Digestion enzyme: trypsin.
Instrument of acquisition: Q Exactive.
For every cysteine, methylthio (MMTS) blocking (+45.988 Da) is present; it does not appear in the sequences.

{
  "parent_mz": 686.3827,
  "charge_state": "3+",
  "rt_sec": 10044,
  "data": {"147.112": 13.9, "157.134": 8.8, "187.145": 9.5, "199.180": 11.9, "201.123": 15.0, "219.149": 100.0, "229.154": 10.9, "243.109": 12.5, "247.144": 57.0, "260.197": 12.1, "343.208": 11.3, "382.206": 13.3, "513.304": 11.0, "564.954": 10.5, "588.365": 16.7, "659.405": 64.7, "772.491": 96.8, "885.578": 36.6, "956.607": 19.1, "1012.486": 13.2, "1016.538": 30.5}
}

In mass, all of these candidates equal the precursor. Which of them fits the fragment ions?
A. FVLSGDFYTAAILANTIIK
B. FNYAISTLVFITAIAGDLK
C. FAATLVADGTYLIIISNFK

FVLSGDFYTAAILANTIIK, choice A. The matched b and y ions number 9 for A, 2 for B and 1 for C.

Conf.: secure, 99%
Fragment matches:
- y1+, 147.112
- y3++, 187.145
- internal LS, 201.123
- a2+, 219.149
- y4-NH3++, 229.154
- b2+, 247.144
- y2+, 260.197
- y5+, 588.365
- y6+, 659.405
- y7+, 772.491
- y8+, 885.578
- y9+, 956.607
- b9-H2O+, 1012.486